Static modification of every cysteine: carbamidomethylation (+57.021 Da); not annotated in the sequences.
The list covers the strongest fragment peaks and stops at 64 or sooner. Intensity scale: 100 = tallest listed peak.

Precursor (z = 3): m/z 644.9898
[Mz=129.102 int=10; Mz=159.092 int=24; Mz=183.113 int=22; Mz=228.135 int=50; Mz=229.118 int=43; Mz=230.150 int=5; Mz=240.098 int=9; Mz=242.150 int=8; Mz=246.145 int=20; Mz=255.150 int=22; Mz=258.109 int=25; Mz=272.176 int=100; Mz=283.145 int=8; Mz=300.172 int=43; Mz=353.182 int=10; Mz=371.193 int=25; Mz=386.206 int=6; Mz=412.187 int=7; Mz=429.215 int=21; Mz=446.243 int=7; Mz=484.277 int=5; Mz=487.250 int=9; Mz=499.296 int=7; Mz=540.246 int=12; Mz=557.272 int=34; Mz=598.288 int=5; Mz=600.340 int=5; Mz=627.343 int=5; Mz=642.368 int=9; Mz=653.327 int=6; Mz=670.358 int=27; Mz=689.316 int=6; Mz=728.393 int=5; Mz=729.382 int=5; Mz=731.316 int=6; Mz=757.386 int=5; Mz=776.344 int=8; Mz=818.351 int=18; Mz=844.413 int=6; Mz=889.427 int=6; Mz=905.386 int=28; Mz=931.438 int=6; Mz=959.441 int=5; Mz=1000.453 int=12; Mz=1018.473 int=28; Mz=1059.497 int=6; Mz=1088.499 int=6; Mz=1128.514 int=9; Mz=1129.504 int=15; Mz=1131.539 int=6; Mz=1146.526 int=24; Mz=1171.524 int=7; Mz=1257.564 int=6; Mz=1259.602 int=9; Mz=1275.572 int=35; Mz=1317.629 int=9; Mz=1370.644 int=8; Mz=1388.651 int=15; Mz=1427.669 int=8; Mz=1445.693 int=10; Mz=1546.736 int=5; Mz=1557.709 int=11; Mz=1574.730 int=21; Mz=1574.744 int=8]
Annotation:
ion	m/z
y(2) +QV	246.145
b(2) +WI	300.172
b(3) +E	429.215
b(4) +Q	557.272
b(5) +L	670.358
b(6) +S	757.386
b(7) +S	844.413
b(8) +D	959.441
b(9) +E	1088.499
b(11) +TK	1317.629
b(12) +Q	1445.693
b(13) +E	1574.730
y(2)-H2O	228.135
y(2)-NH3	229.118
b(4)-NH3	540.246
b(5)-NH3	653.327
b(10)-H2O	1171.524
b(12)-H2O	1427.669
b(13)-NH3	1557.709
a(2)	272.176
a(13)	1546.736
internal TK	230.150
internal EQ-H2O	240.098
internal QL	242.150
internal EQ	258.109
internal IEQ-H2O	353.182
internal IEQ	371.193
internal KQE	386.206
internal IEQL	484.277
internal ETKQ	487.250
immonium W	159.092
Match: WIEQLSSDETKQEIQV
Estimated probability: 99%
Alternatives: -
Modifications: none; Monoisotopic mass: 1931.9476 Da; Mass error: -0.0 ppm; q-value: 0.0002; Observed mass: 1931.948 Da; Order not shown by the fragments: W1-I2, T10-K11, Q15-V16

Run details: Organisms in this study: Spodoptera frugiperda and Trichoplusia ni. Sample conditions: strain: High Five; material: cells; extract: tryptic peptides, high pH reversed-phase prefractionated; method: MaxQuant Andromeda peak list, HCD FTMS. Proteins were digested with trypsin. Fragment peaks have been charge-reduced to 1+ wherever their charge could be determined.